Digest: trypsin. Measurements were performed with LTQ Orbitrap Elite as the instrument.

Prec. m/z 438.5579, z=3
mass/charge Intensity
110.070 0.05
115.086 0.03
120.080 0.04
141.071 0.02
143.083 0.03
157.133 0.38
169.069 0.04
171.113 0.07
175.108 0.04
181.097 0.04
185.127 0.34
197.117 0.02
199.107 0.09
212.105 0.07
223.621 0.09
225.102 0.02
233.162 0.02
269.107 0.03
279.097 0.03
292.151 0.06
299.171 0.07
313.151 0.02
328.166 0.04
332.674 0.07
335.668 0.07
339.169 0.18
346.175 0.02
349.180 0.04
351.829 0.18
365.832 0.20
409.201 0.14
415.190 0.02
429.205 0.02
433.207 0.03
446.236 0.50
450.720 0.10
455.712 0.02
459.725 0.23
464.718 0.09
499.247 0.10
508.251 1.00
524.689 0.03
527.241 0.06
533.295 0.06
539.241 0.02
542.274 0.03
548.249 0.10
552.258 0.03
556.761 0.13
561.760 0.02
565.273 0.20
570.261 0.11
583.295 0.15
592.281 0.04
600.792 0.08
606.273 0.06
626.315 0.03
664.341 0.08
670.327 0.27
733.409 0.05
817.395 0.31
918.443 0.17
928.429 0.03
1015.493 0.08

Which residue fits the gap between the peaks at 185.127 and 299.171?
A difference of 114.044 is observed; it matches asparagine (N), residue mass 114.043.

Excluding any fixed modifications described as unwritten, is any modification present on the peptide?
Negative.

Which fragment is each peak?
349.180 [y3 +SSR] | 446.236 [y4 +P] | 223.621 [y4^2] | 583.295 [y5 +H] | 292.151 [y5^2] | 670.327 [y6 +S] | 335.668 [y6^2] | 817.395 [y7 +F] | 409.201 [y7^2] | 918.443 [y8 +T] | 459.725 [y8^2] | 1015.493 [y9 +P] | 508.251 [y9^2] | 339.169 [y9^3] | 565.273 [y10^2 +N] | 600.792 [y11^2 +A] | 185.127 [b2 +LA] | 299.171 [b3 +N] | 429.205 [y4-NH3] | 450.720 [y8-H2O^2] | 499.247 [y9-H2O^2] | 556.761 [y10-NH3^2] | 592.281 [y11-NH3^2] | 561.760 [b11-NH3^2] | 157.133 [a2] | 171.113 [PT-CO internal] | 181.097 [PT-H2O internal] | 199.107 [PT internal] | 313.151 [NPT internal] | 328.166 [PTF-H2O internal] | 346.175 [PTF internal] | 433.207 [PTFS internal] | 110.070 [immonium H] | 120.080 [immonium F]

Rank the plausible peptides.
LANPTFSHPSSR [almost certain, 99%]